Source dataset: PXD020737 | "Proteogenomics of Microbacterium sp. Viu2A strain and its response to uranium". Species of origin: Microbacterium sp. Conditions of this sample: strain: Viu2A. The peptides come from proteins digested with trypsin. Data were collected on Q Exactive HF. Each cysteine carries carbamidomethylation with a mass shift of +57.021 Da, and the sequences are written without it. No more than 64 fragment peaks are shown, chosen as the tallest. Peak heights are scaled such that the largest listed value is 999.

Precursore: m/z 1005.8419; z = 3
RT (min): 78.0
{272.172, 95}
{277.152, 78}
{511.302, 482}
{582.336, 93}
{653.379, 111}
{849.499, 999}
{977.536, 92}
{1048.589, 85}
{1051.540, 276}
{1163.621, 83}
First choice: GVGAEAGPEVALPSAEGASTTDAQPVAAPAAPR
How sure: 90%
Elemental formula: C128H207N37O47; Precursor mass error: +3.1 ppm; Intensity explained: 97%; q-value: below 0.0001; Observed mass: 3014.504 Da
Peak annotations: y(2) 272.172 | y(5) 511.302 | y(6) 582.336 | y(7) 653.379 | y(9) 849.499 | y(10) 977.536 | y(11) 1048.589 | b(12) 1051.540 | y(12) 1163.621